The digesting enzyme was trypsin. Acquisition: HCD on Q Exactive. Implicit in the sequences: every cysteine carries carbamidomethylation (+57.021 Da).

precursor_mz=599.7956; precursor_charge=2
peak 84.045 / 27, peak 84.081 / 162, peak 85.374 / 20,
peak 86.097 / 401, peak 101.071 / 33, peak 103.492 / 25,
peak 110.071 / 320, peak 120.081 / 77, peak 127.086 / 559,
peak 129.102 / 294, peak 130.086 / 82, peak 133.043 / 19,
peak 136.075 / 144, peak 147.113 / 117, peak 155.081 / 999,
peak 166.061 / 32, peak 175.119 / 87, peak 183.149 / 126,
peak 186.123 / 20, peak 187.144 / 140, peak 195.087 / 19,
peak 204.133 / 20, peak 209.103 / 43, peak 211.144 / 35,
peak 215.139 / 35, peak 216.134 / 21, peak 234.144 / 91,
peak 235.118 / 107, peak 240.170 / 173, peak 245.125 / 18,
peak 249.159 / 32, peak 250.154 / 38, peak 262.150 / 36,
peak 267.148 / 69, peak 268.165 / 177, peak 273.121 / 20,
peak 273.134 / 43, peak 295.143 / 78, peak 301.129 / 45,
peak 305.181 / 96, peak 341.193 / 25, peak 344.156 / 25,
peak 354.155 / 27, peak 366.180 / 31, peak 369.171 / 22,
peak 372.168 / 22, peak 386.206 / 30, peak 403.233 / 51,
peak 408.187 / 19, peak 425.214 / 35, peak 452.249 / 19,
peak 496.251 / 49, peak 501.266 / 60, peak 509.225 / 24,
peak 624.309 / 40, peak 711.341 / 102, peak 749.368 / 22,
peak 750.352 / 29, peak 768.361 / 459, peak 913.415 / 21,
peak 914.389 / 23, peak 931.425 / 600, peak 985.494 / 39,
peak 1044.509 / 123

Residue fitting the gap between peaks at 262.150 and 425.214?
The gap comes to 163.064. The residue that fits is tyrosine (Y), residue mass 163.063.

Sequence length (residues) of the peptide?
Length: 11 residues.

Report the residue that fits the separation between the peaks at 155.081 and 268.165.
Gap: 113.084 | Match: leucine or isoleucine (L/I) | Residue mass: 113.084

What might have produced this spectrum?
#1 GPIYGSQAYSR	99%

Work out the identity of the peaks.
  84.045 Imm-Q-NH3
  86.097 Imm-L/I
  101.071 Imm-Q
  127.086 a2
  136.075 Imm-Y
  155.081 b2
  175.119 y1
  183.149 int. PI-CO
  211.144 int. PI
  240.170 a3
  245.125 y2-NH3
  250.154 b3-H2O
  262.150 y2
  268.165 b3
  273.121 int. GSQ
  344.156 int. GSQA
  408.187 y3-NH3
  425.214 y3
  496.251 y4
  624.309 y5
  711.341 y6
  750.352 y7-H2O
  768.361 y7
  913.415 y8-H2O
  931.425 y8
  1044.509 y9

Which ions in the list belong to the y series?
y1, y2, y3, y4, y5, y6, y7, y8 and y9.